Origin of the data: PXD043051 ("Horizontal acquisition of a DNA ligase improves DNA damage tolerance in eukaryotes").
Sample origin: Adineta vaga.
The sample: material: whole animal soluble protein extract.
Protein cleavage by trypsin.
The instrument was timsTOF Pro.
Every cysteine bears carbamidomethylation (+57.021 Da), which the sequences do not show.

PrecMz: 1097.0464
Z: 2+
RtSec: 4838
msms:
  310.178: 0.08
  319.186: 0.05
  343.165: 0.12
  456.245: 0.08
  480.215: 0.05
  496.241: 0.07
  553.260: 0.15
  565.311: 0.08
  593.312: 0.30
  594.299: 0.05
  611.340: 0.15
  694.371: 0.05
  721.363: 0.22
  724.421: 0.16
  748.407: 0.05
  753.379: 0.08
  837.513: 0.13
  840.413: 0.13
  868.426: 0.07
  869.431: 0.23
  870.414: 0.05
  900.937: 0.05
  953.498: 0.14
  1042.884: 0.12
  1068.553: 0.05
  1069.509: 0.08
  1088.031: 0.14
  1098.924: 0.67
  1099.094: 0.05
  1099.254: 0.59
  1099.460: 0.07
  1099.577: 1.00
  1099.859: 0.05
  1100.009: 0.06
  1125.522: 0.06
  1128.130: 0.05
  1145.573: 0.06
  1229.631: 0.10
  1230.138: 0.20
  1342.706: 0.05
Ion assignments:
310.178	y2 +YK
496.241	y4 +GE
553.260	y5 +G
753.379	y7 +SL
840.413	y8 +S
953.498	y9 +I
869.431	y16++
343.165	b3 +DLN
456.245	b4 +I
593.312	b5 +H
721.363	b6 +Q
868.426	b7 +F
1068.553	b9 +SI
565.311	a5
1088.031	precursor-H2O++
First choice: DLNIHQFSIGDISSLGGEYK, probability 99%
Chemical formula: C97H149N25O33
Theoretical neutral mass: 2192.0750 Da
Error: +1.5 ppm
Observed mass: 2192.078 Da
Residues the ladder does not order: D1-N3, S8-I9, G10-D11, S14-L15, G17-E18, Y19-K20